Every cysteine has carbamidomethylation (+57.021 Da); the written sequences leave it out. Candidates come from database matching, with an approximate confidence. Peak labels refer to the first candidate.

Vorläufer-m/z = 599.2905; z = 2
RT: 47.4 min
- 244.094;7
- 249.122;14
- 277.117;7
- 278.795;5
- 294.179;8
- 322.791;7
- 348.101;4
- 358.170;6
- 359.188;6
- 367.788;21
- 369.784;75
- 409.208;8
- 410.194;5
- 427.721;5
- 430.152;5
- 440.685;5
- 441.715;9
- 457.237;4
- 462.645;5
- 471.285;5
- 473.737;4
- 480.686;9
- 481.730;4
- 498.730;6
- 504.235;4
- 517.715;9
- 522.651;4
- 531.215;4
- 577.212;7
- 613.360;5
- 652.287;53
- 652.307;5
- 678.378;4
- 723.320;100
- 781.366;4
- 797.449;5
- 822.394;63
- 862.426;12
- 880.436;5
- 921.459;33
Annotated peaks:
- 249.122: a2
- 277.117: b2
- 294.179: y2
- 358.170: b3-H2O
- 409.208: y3
- 457.237: b4-H2O
- 652.287: y6
- 723.320: y7
- 822.394: y8
- 921.459: y9
Plausible peptides:
* EFVVAGGEDFK [confident]
Modified residues: none
Chemical formula: C55H80N12O18
Error: -4.1 ppm
Bonds covered: 6 of 10
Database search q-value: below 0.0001
Neutral mass: 1196.566 Da
Stretches of unproven order: E1-F2, G6-E8, F10-K11

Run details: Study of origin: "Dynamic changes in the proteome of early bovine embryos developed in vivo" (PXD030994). The sample material stems from Bos taurus. Protease: trypsin. Acquisition was done on timsTOF Pro.